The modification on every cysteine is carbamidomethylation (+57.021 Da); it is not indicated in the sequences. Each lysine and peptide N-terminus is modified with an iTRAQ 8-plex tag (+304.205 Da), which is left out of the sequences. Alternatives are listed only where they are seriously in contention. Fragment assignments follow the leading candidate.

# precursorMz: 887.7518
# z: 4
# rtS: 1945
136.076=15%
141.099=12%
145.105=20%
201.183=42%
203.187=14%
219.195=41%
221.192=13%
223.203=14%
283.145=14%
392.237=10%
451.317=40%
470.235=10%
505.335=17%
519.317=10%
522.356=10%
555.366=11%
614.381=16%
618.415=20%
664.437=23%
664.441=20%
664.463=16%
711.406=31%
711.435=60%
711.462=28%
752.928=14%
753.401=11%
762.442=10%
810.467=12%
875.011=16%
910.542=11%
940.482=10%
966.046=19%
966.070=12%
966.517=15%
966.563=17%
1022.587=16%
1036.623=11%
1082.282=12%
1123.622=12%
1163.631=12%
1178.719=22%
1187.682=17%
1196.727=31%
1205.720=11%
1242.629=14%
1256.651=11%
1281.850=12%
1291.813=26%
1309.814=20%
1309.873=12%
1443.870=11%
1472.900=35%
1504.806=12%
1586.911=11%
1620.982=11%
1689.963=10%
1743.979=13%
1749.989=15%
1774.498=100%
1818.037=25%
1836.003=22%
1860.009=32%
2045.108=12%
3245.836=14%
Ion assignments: y3 +GKR = 664.441 | y7 = 1036.623 | y8 +S = 1123.622 | y12(2+) = 752.928 | b2 +SL = 505.335 | b3 +L = 618.415 | b12 = 1586.911 | b15 +SAN[Deamidated] = 1860.009 | b16(2+) +A = 966.046 | b17(2+) +I = 1022.587 | b20(2+) +PAN = 1163.631 | y4-17 = 762.442 | precursor(2+) = 1774.498
Possible sequences:
1. SLLATAERPFPVSAN[Deamidated]AIPANVSGLSN[Deamidated]GKR: 0.75

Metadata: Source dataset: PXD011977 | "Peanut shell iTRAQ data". Biological source: Arachis hypogaea. Conditions of this sample: run type: fraction series; material: shell; extract: high-pH reversed-phase peptide fraction; itraq channels: mixed treatment conditions. For digestion, trypsin was used. Measurements were performed with TripleTOF 5600 as the instrument.